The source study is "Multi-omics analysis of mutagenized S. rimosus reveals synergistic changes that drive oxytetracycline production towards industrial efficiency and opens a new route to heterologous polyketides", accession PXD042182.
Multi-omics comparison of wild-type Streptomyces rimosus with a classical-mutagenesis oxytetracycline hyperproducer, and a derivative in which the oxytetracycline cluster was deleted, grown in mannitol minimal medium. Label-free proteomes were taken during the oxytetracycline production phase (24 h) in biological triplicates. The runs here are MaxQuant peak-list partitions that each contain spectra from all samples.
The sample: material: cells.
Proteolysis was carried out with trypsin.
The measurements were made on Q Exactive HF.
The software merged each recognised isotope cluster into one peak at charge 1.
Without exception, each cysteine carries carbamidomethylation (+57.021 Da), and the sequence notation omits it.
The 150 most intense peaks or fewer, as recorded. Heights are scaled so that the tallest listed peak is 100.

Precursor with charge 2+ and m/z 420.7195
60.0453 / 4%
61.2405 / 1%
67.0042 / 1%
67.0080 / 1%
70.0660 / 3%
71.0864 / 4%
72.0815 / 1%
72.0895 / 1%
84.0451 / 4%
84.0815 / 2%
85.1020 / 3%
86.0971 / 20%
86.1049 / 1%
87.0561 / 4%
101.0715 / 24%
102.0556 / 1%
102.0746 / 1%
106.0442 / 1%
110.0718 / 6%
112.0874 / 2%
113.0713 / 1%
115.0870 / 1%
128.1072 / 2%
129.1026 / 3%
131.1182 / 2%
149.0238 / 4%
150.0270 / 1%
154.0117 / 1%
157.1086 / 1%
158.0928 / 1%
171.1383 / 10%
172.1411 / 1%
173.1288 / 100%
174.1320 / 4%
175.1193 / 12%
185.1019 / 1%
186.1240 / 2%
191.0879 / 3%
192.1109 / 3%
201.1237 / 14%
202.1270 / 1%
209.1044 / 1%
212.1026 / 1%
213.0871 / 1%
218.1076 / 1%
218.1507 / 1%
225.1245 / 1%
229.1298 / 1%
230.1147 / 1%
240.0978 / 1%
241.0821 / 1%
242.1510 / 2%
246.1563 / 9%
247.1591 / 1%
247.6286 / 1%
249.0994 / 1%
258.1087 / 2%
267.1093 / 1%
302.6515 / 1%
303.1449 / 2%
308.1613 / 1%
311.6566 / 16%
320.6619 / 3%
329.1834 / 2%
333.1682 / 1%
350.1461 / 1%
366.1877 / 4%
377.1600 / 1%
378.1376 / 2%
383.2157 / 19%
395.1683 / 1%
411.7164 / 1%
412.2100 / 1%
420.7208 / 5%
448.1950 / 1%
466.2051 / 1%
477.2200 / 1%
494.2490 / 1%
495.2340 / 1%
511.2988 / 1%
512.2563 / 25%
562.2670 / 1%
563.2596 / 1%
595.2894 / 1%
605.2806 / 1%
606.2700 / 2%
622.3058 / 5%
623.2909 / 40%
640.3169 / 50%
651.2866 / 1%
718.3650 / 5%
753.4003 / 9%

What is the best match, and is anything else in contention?
SLQEHAR (secure, 99%)

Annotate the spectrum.
175.1193: y1, 246.1563: y2, 383.2157: y3, 512.2563: y4, 640.3169: y5, 320.6619: y5++, 753.4003: y6, 201.1237: b2, 329.1834: b3, 595.2894: b5, 157.1086: y1-H2O, 158.0928: y1-NH3, 229.1298: y2-NH3, 366.1877: y3-NH3, 494.2490: y4-H2O, 495.2340: y4-NH3, 247.6286: y4-H2O++, 622.3058: y5-H2O, 623.2909: y5-NH3, 311.6566: y5-H2O++, 60.0453: a1, 173.1288: a2, 411.7164: parent-H2O++, 412.2100: parent-NH3++, 420.7208: parent++, 209.1044: HA internal, 230.1147: QE-CO internal, 240.0978: QE-H2O internal, 242.1510: LQ internal, 249.0994: EH-H2O internal, 258.1087: QE internal, 267.1093: EH internal, 377.1600: QEH-H2O internal, 395.1683: QEH internal, 466.2051: QEHA internal, 84.0451: imm E-H2O, 86.0971: imm L/I, 101.0715: imm Q, 102.0556: imm E, 110.0718: imm H, 112.0874: imm R-NH3, 102.0746: imm Q iso1, 174.1320: a2 iso1, 202.1270: b2 iso1, 247.1591: y2 iso1

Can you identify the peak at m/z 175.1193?
Peak m/z 175.1193 -> y1: the last residue (R), charge 1+.

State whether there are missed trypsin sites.
No missed cleavages.

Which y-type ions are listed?
y1, y2, y3, y4, y5 and y6.

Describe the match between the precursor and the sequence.
The m/z calculates to 420.7198, so the error is -0.6 ppm.